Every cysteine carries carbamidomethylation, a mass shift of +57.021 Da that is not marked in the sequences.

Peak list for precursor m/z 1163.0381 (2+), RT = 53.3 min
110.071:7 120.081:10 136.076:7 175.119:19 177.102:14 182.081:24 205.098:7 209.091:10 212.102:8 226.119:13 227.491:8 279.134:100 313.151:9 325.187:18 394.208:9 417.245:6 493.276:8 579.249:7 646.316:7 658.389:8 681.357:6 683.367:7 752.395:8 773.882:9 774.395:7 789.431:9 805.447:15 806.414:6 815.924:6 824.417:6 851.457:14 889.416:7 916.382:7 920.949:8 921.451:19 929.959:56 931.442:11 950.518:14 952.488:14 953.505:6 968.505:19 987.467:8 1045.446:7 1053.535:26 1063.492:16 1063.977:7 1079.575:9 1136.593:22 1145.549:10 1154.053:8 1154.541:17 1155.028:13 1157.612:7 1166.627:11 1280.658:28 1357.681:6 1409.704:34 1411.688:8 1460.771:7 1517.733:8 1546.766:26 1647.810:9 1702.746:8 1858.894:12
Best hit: GFFDPNTHENLTYMQLLER
Confidence in the match: fairly high
Modified residues: none | Formula: C104H153N27O32S | Source protein: Epiplakin 1 (EPPK1, A0A3Q1LMV9) | Species: Bos taurus | Order not shown by the fragments: G1-F2, P5-N6, Q15-L16, L17-E18
Assignments:
- y1 +R, 175.119
- y3 +LE, 417.245
- y5 +QL, 658.389
- y6 +M, 789.431
- y7 +Y, 952.488
- y8 +T, 1053.535
- y9 +L, 1166.627
- y10 +N, 1280.658
- y11 +E, 1409.704
- y12 +H, 1546.766
- y12++, 773.882
- y13 +T, 1647.810
- y13++, 824.417
- y15 +PN, 1858.894
- y15++, 929.959
- y16++ +D, 987.467
- b2 +GF, 205.098
- b8, 916.382
- b9 +E, 1045.446
- y15-H2O++, 920.949
- y15-NH3++, 921.451
- a2, 177.102
- parent-H2O++, 1154.053
- parent-NH3++, 1154.541
- PN internal, 212.102
- PNT internal, 313.151
- PNTHE internal, 579.249
- H immonium, 110.071
- F immonium, 120.081
- Y immonium, 136.076
Likely also present: STQSLEYCAELLGLDQDDLR (2+, m/z 1163.56): y5 646.316, y8 931.442, y10 1157.612, y13 1517.733

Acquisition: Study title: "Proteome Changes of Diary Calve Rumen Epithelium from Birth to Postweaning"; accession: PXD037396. Material from Bos taurus was analysed. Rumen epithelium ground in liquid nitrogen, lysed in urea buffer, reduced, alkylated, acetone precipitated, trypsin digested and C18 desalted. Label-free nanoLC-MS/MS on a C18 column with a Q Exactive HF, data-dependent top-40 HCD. Conditions of this sample: strain: Holstein; material: rumen epithelium. Peptides were produced with trypsin as the protease. The instrument was Q Exactive HF, and the fragmentation method was HCD.